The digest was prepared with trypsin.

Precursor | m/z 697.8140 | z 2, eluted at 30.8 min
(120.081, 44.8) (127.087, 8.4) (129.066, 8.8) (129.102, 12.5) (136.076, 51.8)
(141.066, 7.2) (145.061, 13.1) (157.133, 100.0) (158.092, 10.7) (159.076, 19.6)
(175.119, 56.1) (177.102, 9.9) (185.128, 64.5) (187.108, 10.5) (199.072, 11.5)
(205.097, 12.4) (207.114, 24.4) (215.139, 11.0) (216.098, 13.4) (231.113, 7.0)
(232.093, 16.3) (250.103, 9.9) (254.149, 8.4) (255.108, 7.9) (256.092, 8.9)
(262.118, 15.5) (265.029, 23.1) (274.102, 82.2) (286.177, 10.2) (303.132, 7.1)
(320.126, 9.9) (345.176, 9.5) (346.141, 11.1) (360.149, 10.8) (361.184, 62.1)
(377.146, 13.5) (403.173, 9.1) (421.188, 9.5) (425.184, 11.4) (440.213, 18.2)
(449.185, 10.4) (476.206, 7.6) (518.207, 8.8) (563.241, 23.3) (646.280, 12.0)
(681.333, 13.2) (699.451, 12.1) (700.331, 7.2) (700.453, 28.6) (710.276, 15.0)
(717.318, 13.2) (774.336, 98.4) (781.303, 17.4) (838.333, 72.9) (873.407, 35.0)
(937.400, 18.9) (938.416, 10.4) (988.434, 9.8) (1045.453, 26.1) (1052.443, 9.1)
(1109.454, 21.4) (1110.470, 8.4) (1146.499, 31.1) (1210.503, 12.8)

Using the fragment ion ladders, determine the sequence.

Precursor neutral mass is 1393.613 Da (m/z 697.8140, charge state 2+).

Stepping through the y ions from the C-terminus, beginning from water plus a proton (19.018):
y1 175.119: +156.101 = R
y 361.184: +186.065 = a gap, perhaps W, or A + D, or E + G
y 476.206: +115.022 = D
y 563.241: +87.035 = S
y 710.276: +147.035 = M(+15.99)
y 781.303: +71.027 = A
y 838.333: +57.030 = G
y 937.400: +99.067 = V
y 1052.443: +115.043 = D
y 1109.454: +57.011 = G
y 1210.503: +101.049 = T
The gap from the last y ion to the whole peptide (MH+) is 184.12, which corresponds to a gap, perhaps A + L/I

Take a proton (1.007) as the start and read the b series from the N-terminus:
b2 185.128: +184.121 = a gap, perhaps A + L/I
b3 286.177: +101.049 = T

Partial sequence: [184.121]TGDVGAM[Oxidation]SD[186.065]R.

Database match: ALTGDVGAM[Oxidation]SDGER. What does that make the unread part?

AL accounts for the 184.121 gap (calc. 184.121).
GE accounts for the 186.065 gap (calc. 186.064).
The whole peptide comes to 1393.614 Da, against 1393.613 measured.

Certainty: 99%
What each peak is:
- a2, 157.133
- y1-NH3, 158.092
- y1, 175.119
- b2, 185.128
- internal TGD-H2O, 256.092
- internal TGD, 274.102
- b3, 286.177
- y3, 361.184
- b5-H2O, 440.213
- y4, 476.206
- y10-NH3^2, 518.207
- y5, 563.241
- y6-CH4SO, 646.280
- y6, 710.276
- y7-CH4SO, 717.318
- y8-CH4SO, 774.336
- y7, 781.303
- y8, 838.333
- y9-CH4SO, 873.407
- y9, 937.400
- y10-CH4SO, 988.434
- y11-CH4SO, 1045.453
- y10, 1052.443
- y11, 1109.454
- y12-CH4SO, 1146.499
- y12, 1210.503